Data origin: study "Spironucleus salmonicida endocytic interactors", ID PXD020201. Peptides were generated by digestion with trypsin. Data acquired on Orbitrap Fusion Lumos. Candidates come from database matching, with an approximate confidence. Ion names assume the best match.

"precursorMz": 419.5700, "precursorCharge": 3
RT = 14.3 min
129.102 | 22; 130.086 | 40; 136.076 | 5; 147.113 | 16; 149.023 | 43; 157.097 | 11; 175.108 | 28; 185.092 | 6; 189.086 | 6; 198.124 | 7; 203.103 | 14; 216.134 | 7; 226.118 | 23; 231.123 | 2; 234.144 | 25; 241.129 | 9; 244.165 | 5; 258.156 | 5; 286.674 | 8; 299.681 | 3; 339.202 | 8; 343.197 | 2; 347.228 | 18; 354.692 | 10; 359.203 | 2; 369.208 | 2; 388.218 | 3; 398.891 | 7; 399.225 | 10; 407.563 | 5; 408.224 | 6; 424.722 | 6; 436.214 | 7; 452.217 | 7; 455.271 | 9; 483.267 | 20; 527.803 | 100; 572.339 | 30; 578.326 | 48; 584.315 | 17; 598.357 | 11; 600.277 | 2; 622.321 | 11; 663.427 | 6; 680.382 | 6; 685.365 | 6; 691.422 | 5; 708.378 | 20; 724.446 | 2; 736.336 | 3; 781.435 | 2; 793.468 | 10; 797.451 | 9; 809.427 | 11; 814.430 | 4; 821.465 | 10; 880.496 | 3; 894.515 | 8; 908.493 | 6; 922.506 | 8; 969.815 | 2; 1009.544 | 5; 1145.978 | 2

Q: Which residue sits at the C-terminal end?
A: Lysine, i.e. K.

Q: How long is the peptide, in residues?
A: The peptide is 11 residues long.

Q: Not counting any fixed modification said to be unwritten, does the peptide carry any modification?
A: No, none.

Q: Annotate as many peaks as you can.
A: 129.10 = y1-18 | 130.09 = y1-17 | 147.11 = y1 | 175.11 = a2 | 185.09 = b2-18 | 198.12 = PQ-28 internal | 203.10 = b2 | 216.13 = y2-18 | 226.12 = PQ internal | 234.14 = y2 | 258.16 = TR internal | 286.67 = y5^2 | 339.20 = PQL internal | 347.23 = y3 | 359.20 = TTR internal | 399.23 = y7^2 | 483.27 = TRPQ internal | 527.80 = y9^2 | 572.34 = y5 | 578.33 = y10^2 | 685.37 = b6 | 797.45 = y7

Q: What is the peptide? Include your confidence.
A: TTTRPQPQLSK 0.99